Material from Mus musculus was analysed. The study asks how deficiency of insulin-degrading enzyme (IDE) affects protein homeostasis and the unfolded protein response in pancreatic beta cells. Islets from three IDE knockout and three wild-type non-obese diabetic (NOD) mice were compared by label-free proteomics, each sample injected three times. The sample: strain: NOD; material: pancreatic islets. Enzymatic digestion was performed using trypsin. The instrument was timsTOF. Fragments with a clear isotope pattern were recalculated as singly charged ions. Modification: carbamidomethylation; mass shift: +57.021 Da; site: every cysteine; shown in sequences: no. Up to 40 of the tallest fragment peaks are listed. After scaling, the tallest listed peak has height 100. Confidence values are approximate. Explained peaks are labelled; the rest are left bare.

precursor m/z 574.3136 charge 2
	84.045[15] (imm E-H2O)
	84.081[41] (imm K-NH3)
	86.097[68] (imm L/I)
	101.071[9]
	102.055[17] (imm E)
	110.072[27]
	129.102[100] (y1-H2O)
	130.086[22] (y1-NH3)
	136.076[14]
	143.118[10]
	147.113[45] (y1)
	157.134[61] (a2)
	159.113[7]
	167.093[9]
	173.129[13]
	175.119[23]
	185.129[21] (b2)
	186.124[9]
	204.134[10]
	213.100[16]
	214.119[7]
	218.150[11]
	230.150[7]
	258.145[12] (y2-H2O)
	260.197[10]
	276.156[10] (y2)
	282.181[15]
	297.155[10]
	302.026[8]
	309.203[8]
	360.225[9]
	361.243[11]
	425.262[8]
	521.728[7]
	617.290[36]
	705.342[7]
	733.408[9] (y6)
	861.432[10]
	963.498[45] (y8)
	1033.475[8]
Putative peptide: AITEKETVEK
Match confidence: probable, 90%
Other contenders: none close
Modified residues: none; Monoisotopic mass: 1146.6132 Da; Explained intensity: 59%; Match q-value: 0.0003; Protein match: Secretogranin-3 (Scg3, P47867); Taxon: Mus musculus; Precursor neutral mass: 1146.613 Da